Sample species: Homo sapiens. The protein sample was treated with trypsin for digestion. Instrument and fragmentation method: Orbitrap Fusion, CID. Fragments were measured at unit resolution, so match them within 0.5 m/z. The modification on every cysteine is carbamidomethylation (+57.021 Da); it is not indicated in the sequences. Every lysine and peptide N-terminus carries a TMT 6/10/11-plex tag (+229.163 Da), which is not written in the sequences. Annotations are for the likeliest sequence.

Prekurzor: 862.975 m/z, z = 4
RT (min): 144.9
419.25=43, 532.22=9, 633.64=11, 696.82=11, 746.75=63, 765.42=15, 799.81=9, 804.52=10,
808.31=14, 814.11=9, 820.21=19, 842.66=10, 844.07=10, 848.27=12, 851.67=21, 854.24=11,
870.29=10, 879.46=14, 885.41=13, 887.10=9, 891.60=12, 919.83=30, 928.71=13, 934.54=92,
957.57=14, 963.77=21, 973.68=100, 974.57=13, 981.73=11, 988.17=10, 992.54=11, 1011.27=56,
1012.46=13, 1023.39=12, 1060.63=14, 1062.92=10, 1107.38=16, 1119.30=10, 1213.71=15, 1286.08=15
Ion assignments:
y3	419.25
y4	532.22
y7	879.46
y8	992.54
y16^2	891.60
y23^3	928.71
b7^2	633.64
b12^2	870.29
b13^2	919.83
b16^2	1062.92
b17^2	1119.30
b20^2	1286.08
Call: EPPLELKDTDAAVGDNIGYITFVLFPR
Reliability: 99%
Elemental formula: C154[13C]8H252N34[15N]2O46
Share of listed intensity explained: 23%
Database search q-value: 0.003
Source protein: Actin-related protein 2/3 complex subunit 2 (ARPC2, O15144)
Protein's organism: Homo sapiens
Order not fixed by the main ion series: E1-L4, E5-K7, D8-A11, G14-N16, G18-Y19, T21-V23, F25-R27